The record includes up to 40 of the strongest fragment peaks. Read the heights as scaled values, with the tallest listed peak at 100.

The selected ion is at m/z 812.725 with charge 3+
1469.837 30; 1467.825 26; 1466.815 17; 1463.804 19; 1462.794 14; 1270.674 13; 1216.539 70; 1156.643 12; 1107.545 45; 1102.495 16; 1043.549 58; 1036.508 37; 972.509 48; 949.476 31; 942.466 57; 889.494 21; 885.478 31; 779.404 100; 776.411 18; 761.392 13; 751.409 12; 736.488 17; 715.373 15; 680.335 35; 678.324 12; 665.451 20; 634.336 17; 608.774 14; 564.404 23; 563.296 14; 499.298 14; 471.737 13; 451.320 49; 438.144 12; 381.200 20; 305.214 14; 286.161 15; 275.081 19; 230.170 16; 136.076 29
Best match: (tmtpro)-NC(cam)TVYC(cam)GGIASGLTDQLM(ox)R (prob. 0.99)
Mods: a TMTpro tag on the N-terminus, carbamidomethylation on C2, carbamidomethylation on C6 and oxidation on M18 | Chemical formula: C94[13C]7H167N27[15N]2O34S3 | Monoisotopic mass: 2435.1568 Da | Explained intensity: 66%
Annotation:
ion	m/z
Imm-Y	136.08
int C(cam)GG	275.08
intact tag	305.21
int YC(cam)GG	438.14
y4-CH4SO	499.30
y4	563.30
y5	678.32
b3	680.34
y6-CH4SO	715.37
a4	751.41
b4-H2O	761.39
b4	779.40
y8-CH4SO	885.48
b5	942.47
y8	949.48
y9-CH4SO	972.51
y9	1036.51
y10-CH4SO	1043.55
b6	1102.50
y10	1107.55
b8	1216.54
y13-CH4SO	1270.67

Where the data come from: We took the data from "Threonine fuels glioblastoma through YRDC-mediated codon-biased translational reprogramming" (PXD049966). Sample origin: Homo sapiens. Recorded for this sample: strain: GSC456; material: glioblastoma stem cells; health: glioblastoma; fraction: 04. Digested with trypsin. Spectra from Orbitrap Fusion Lumos, fragmentation method HCD.